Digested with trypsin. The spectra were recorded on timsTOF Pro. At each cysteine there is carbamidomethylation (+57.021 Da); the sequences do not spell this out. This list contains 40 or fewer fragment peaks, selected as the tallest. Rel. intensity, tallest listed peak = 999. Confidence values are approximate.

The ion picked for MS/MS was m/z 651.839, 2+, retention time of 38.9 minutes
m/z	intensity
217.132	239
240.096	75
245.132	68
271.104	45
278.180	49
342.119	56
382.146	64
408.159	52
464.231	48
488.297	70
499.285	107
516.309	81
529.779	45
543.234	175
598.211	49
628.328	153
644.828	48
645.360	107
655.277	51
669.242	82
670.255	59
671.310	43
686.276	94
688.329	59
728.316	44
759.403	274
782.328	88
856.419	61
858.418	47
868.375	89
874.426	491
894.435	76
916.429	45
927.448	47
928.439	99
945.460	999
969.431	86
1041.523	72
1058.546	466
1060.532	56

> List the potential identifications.
MILADNEQQLK
Estimated probability: 0.99

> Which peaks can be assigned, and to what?
y4 = 516.309 | y5 = 645.360 | y6 = 759.403 | y7 = 874.426 | y8 = 945.460 | y9 = 1058.546 | y9++ = 529.779 | b2 = 245.132 | y4-NH3 = 499.285 | y5-NH3 = 628.328 | y7-H2O = 856.419 | y8-H2O = 927.448 | y8-NH3 = 928.439 | y8-H2O++ = 464.231 | y9-NH3 = 1041.523

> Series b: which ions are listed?
b2.

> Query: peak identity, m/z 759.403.
What appears at m/z 759.403 is y6, namely the last 6 residues (NEQQLK), charge 1+.

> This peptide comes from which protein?
Glutathione S-transferase (LOC113047821, A0A6P6JYM4, Carassius auratus), residues 20 to 30 (not unique: other genes encoding it, 4).